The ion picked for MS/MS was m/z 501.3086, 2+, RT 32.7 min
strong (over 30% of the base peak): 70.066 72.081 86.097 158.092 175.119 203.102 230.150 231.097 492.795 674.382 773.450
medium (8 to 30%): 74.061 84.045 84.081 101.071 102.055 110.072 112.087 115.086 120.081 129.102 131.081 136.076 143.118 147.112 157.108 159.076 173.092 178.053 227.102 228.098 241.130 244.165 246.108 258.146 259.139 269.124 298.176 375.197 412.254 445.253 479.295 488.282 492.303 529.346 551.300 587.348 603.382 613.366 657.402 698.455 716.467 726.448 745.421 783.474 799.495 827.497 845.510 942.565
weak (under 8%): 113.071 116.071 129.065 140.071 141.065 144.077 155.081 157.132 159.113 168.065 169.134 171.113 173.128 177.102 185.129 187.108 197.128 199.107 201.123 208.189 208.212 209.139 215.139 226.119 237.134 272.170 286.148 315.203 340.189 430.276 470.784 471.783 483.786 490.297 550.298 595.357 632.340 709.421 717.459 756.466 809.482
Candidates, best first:
1) REILTLTR	very strong
Share of listed intensity explained: 38%; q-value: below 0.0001; Protein's organism: Amycolatopsis mediterranei; Precursor neutral mass: 1000.603 Da; Residues the ladder does not order: none
Peaks accounted for: 74.061 [imm. T], 84.045 [imm. E-H2O], 86.097 [imm. L/I], 102.055 [imm. E], 112.087 [imm. R-NH3], 157.108 [y1-H2O], 158.092 [y1-NH3], 175.119 [y1], 259.139 [y2-NH3], 269.124 [b2-NH3], 286.148 [b2], 490.297 [y4], 492.303 [p-H2O^2], 492.795 [p-NH3^2], 595.357 [b5-H2O], 603.382 [y5], 613.366 [b5], 698.455 [y6-H2O], 709.421 [b6-NH3], 716.467 [y6], 726.448 [b6], 809.482 [b7-H2O], 827.497 [b7], 845.510 [y7]
Probable second peptide in the scan: TEVSVLAER (2+), giving 231.097 [b2], 375.197 [y3], 488.282 [y4], 587.348 [y5], 674.382 [y6], 773.450 [y7]

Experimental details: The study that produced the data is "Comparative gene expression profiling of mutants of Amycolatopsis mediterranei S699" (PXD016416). The biological source of the sample is Amycolatopsis mediterranei S699. Experimental condition: material: cells. For digestion, trypsin was used. The peptides were measured on Q Exactive.